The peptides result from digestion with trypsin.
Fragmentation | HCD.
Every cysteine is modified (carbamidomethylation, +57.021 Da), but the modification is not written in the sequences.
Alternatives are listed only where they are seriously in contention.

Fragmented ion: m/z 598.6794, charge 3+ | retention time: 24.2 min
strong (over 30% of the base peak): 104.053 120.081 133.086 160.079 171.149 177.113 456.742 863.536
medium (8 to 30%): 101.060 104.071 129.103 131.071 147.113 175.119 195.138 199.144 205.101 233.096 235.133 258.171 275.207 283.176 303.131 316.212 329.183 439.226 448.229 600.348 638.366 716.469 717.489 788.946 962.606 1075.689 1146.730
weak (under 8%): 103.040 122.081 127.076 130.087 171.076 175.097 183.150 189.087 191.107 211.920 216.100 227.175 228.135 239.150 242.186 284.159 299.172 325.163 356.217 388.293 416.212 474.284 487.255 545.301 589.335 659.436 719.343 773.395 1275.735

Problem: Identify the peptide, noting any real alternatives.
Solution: MTSTNLALVFGSALLKK - 99%

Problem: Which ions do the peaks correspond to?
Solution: immonium M = 104.053, immonium F = 120.081, y(1)-18 = 129.103, y(1)-17 = 130.087, y(1) = 147.113, a(2) = 205.101, int. GSA = 216.100, b(2) = 233.096, y(2) = 275.207, int. NLA = 299.172, int. STN = 303.131, int. TNL = 329.183, y(3) = 388.293, int. STNL = 416.212, y(7) = 716.469, b(7) = 719.343, y(8) = 863.536, y(9) = 962.606, y(10) = 1075.689, y(11) = 1146.730